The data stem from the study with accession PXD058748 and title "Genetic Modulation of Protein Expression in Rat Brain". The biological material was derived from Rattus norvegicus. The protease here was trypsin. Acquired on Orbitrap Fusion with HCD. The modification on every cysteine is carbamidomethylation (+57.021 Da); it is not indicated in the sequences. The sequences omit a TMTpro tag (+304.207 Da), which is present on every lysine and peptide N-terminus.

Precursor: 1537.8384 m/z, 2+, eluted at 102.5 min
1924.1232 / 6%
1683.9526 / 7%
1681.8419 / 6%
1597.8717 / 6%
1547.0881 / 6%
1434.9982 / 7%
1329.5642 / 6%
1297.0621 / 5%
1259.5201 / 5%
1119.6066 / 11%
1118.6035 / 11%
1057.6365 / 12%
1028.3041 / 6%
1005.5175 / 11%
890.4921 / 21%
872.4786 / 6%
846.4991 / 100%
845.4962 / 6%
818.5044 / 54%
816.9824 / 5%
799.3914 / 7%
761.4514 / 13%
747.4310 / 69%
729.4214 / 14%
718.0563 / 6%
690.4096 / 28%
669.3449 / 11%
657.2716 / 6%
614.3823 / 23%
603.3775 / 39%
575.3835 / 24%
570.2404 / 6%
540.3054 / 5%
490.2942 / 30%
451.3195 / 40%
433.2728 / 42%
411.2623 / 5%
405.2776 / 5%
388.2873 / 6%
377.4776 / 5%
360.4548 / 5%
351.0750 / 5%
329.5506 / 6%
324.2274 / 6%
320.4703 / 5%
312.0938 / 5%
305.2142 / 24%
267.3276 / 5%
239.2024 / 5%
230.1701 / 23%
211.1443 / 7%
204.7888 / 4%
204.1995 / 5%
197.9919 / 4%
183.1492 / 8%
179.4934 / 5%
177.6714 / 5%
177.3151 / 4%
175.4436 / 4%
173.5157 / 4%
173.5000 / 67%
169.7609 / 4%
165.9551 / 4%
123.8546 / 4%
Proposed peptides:
1) QGLSGVPILSEEELSLLDEFYK (prob. 99%)
Modifications: only the fixed ones | Elemental formula: C128[13C]14H226N26[15N]4O44 | Calculated monoisotopic mass: 3073.6720 Da | Share of listed intensity explained: 68% | Bond coverage: 12 of 21 | Neutral mass: 3073.662 Da | Residues whose order the peaks leave open: P7-L16
Annotation: 846.4991 (b6) | 747.4310 (b5) | 818.5044 (a6) | 433.2728 (b1) | 451.3195 (y1) | 603.3775 (b3) | 490.2942 (b2) | 690.4096 (b4) | 575.3835 (a3) | 305.2142 (cleaved tag) | 614.3823 (y2) | 890.4921 (y4) | 729.4214 (b5-H2O) | 761.4514 (y3) | 1119.6066 (y6 13C) | 669.3449 (PILSEE internal) | 1005.5175 (y5) | 1118.6035 (y6) | 183.1492 (PI-CO internal) | 211.1443 (PI internal) | 324.2274 (PIL internal) | 872.4786 (y4-H2O) | 540.3054 (PILSE internal) | 405.2776 (a1) | 411.2623 (PILS internal)